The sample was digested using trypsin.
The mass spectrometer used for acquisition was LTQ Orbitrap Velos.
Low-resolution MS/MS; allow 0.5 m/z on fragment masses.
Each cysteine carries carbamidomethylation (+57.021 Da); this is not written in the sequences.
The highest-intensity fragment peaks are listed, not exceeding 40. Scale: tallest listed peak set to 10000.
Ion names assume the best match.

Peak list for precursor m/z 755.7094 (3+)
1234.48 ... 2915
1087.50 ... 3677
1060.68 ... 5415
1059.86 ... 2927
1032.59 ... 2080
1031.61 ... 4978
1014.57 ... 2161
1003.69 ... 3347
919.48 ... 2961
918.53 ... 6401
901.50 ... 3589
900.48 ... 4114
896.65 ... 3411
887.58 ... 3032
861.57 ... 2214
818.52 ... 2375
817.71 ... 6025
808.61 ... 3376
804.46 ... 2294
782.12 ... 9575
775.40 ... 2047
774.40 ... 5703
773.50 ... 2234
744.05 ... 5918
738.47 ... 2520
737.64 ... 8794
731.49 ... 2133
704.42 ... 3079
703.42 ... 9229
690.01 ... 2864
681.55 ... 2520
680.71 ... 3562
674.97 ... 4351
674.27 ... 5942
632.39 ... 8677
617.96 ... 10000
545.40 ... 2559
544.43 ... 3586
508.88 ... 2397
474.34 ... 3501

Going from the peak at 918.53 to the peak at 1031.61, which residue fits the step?
The gap is 113.08, which matches leucine or isoleucine (L/I), residue mass 113.08.

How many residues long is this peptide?
Length: 20 residues.

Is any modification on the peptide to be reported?
No, none.

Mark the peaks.
- y4, 474.34
- y5 +A, 545.40
- y6 +S, 632.39
- y7 +A, 703.42
- y8 +T, 804.46
- y9 +N, 918.53
- y10 +I, 1031.61
- b8 2+, 508.88
- b9 +A, 1087.50
- b9 2+, 544.43
- b10 +F, 1234.48
- b10 2+, 617.96
- b11 2+ +I, 674.27
- b12 2+ +N, 731.49
- b13 2+ +T, 782.12
- b14 2+ +A, 817.71
- b16 2+ +SA, 896.65
- b18 2+ +DV, 1003.69
- b19 2+ +L, 1059.86
- y10-NH3, 1014.57
- y7 13C, 704.42
- y9 13C, 919.48
- y10 13C, 1032.59

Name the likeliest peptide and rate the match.
HYTVEEWAAFINTASADVLK
ID confidence: confident

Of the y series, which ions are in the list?
y4, y5, y6, y7, y8, y9 and y10.